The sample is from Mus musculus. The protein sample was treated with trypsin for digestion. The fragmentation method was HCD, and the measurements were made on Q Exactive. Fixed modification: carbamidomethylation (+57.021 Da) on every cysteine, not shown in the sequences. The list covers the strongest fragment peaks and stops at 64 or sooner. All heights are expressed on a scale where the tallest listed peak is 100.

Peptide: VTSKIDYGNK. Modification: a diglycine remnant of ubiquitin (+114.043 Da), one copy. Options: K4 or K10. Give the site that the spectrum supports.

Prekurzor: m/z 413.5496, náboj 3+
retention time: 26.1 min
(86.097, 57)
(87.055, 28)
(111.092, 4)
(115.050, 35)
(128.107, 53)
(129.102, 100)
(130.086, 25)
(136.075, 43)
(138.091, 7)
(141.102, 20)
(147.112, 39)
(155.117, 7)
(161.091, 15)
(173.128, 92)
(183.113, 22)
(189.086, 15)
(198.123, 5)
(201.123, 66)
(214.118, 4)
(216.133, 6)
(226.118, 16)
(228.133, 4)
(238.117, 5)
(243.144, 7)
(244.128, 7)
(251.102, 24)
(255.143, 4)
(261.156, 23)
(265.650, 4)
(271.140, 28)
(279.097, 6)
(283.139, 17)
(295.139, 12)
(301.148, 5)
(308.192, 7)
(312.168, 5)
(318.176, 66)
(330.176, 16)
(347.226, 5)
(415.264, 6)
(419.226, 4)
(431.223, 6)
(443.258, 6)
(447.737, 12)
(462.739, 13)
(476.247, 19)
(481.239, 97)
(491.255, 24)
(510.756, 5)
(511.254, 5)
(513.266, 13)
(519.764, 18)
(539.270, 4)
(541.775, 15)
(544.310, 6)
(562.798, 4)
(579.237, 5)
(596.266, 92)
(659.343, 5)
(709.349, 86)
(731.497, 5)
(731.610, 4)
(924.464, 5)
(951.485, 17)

Modification at K4 explains y3 at 318.176, y5 at 596.266 and y6 at 709.349; modification at K10 does not. Position of the modification: K4. Written out: VTSK[+114.0429]IDYGNK.

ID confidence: very high, 99%
Ions assigned: {"y1": 147.112, "y2": 261.156, "y3": 318.176, "y4": 481.239, "y5": 596.266, "y6": 709.349, "y7": 951.485, "y7++": 476.247, "y8++": 519.764, "b2": 201.123, "b4++": 265.650, "y1-H2O": 129.102, "y1-NH3": 130.086, "y2-H2O": 243.144, "y2-NH3": 244.128, "y3-NH3": 301.148, "y5-NH3": 579.237, "y8-H2O++": 510.756, "y8-NH3++": 511.254, "b2-H2O": 183.113, "b4-NH3": 513.266, "a2": 173.128, "int. TS-CO": 161.091, "int. TS": 189.086, "int. DY-CO": 251.102, "int. DY": 279.097, "int. SK[+114.0429]-H2O": 312.168, "int. SK[+114.0429]": 330.176, "int. TSK[+114.0429]": 431.223, "int. SK[+114.0429]I": 443.258, "int. TSK[+114.0429]I": 544.310, "imm. L/I": 86.097, "imm. N": 87.055, "imm. Y": 136.075}